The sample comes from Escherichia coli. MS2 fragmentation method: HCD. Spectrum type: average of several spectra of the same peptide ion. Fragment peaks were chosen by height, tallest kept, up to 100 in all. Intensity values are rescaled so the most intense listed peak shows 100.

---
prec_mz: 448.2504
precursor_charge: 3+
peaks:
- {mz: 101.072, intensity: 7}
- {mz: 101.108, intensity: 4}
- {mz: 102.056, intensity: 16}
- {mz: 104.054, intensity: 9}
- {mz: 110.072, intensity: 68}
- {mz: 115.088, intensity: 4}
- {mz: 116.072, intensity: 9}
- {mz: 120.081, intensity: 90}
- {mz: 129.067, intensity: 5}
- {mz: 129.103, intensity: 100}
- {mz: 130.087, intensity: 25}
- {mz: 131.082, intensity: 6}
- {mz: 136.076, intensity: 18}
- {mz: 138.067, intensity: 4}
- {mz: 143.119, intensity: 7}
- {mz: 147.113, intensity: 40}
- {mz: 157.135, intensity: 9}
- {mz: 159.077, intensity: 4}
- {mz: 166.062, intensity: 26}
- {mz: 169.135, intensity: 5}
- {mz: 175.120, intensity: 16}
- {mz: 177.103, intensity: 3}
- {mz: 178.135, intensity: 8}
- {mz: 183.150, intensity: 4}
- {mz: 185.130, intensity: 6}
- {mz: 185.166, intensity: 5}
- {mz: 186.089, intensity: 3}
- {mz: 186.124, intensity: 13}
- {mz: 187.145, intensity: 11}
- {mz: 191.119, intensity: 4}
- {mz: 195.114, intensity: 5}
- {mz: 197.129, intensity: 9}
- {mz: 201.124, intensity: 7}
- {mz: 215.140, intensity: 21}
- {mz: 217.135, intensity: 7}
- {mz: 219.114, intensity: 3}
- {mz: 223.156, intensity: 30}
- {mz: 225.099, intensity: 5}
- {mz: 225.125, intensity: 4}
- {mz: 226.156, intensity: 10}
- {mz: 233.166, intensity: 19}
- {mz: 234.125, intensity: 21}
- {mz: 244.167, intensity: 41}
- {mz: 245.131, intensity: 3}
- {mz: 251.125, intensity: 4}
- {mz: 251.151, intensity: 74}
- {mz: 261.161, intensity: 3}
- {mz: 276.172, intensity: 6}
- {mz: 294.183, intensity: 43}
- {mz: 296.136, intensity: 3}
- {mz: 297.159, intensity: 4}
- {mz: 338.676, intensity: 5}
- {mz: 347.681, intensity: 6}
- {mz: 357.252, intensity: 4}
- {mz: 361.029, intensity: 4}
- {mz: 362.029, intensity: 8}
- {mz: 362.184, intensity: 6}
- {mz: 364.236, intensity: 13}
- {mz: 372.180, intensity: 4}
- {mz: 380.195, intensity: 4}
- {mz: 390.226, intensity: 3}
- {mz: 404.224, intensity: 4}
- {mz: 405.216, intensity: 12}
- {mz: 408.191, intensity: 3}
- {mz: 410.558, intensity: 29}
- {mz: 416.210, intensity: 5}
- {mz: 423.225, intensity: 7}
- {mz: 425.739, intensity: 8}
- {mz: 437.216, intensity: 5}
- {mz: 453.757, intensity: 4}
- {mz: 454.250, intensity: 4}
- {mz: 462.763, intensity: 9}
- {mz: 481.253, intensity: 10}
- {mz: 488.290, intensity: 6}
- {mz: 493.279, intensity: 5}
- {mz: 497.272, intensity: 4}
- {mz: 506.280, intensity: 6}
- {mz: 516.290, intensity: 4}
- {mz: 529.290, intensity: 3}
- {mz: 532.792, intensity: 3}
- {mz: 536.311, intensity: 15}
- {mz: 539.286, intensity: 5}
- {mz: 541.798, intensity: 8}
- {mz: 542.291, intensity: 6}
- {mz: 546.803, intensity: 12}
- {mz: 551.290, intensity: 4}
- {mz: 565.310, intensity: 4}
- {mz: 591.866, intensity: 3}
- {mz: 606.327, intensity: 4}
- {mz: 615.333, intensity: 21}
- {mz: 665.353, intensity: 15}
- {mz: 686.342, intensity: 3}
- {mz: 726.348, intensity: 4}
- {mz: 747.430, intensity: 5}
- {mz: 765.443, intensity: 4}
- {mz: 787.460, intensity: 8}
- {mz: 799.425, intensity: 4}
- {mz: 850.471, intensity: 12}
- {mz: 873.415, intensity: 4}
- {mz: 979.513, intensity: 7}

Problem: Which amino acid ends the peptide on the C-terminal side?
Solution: That is lysine (K).

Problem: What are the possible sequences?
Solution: LHLEGKELEFK
Confidence: 0.99
Alternative assignments: none in contention

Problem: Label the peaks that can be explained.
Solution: 129.103 -> y1-H2O+; 120.081 -> imm. F; 251.151 -> b2+; 110.072 -> imm. H; 294.183 -> y2+; 147.113 -> y1+; 223.156 -> a2+; 410.558 -> y10+++; 130.087 -> y1-NH3+; 615.333 -> y10++; 102.056 -> imm. E; 665.353 -> y5+; 536.311 -> y4+; 186.124 -> int. GK; 364.236 -> b3+; 850.471 -> y7+; 405.216 -> y3-H2O+; 546.803 -> y9++; 481.253 -> y8-H2O++; 425.739 -> y7++; 979.513 -> y8+; 423.225 -> y3+; 276.172 -> y2-H2O+; 362.184 -> int. HLE-H2O; 493.279 -> b4+; 437.216 -> int. HLEG; 404.224 -> b7++; 372.180 -> int. ELE; 380.195 -> int. HLE; 101.108 -> imm. K; 606.327 -> y10-H2O++